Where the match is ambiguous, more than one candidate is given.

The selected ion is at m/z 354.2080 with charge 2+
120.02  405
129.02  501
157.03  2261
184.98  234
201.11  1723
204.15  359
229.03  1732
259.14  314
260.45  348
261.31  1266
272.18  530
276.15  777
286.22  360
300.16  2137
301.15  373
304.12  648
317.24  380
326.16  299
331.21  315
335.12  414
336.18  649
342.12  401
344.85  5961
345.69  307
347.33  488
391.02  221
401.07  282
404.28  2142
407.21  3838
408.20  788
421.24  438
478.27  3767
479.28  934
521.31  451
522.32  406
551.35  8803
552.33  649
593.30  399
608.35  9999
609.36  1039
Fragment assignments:
204.15  y2
317.24  y3
404.28  y4
551.35  y5
608.35  y6
157.03  b2
304.12  b3
300.16  y3-NH3
286.22  b3-H2O
344.85  parent-H2O++
120.02  imm. F
552.33  y5 M+1
609.36  y6 M+1
Proposed sequence: VGFSLGK
Assignment confidence: almost certain, 99%
Modifications: none
Molecular formula: C33H54N8O9
Theoretical neutral mass: 706.4014 Da
Matched intensity: 61%
Bonds covered: 5 of 6
Observed mass: 706.401 Da
Residues the ladder does not order: G6-K7

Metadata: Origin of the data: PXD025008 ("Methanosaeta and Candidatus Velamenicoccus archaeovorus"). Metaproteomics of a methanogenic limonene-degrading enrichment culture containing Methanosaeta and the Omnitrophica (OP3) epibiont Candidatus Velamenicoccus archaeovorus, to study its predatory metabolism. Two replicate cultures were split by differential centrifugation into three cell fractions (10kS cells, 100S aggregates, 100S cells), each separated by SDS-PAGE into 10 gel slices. Sample details: run type: fraction series; organism: Methanosaeta and Candidatus Velamenicoccus archaeovorus (enrichment culture); material: cells; medium: methanogenic medium with limonene as carbon source; fraction: gel slice 10. Peptides were produced with trypsin as the protease. Fragment spectra were generated by CID and measured on LTQ Orbitrap Velos. Fragment tolerance: 0.5 m/z.